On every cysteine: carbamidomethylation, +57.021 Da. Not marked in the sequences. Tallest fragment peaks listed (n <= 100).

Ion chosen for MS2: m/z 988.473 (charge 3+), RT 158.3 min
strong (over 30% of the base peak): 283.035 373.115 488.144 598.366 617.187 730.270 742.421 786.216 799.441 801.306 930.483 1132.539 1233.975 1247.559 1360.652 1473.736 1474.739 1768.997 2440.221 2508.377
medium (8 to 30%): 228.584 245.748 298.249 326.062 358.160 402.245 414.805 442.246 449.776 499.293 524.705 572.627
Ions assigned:
| m/z | ion |
|---|---|
| 402.245 | y3 +QVR |
| 598.366 | y5 +PV |
| 742.421 | y7 +GS |
| 799.441 | y8 +G |
| 930.483 | y9 +M |
| 1132.539 | y11 +DS |
| 1247.559 | y12 +D |
| 1360.652 | y13 +L |
| 1473.736 | y14 +L |
| 373.115 | b3 +CTQ[Ammonia-loss] |
| 488.144 | b4 +D |
| 617.187 | b5 +E |
| 730.270 | b6 +L |
| 801.306 | b7 +A |
| 358.160 | internal DEL |
| 1474.739 | y14 13C |
Best candidate: CTQ[Ammonia-loss]DELAASAFLTVLLDDSMGGSPVQVR, probability 70%; else another sequence or form, probability 30%
Neutral mass: 2962.397 Da

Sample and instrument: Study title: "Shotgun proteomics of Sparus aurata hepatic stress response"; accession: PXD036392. Taxonomy: Sparus aurata. The sample: material: liver; trial: net handling; time: 45 days. Protease: trypsin. What were the spectra measured on? Q Exactive.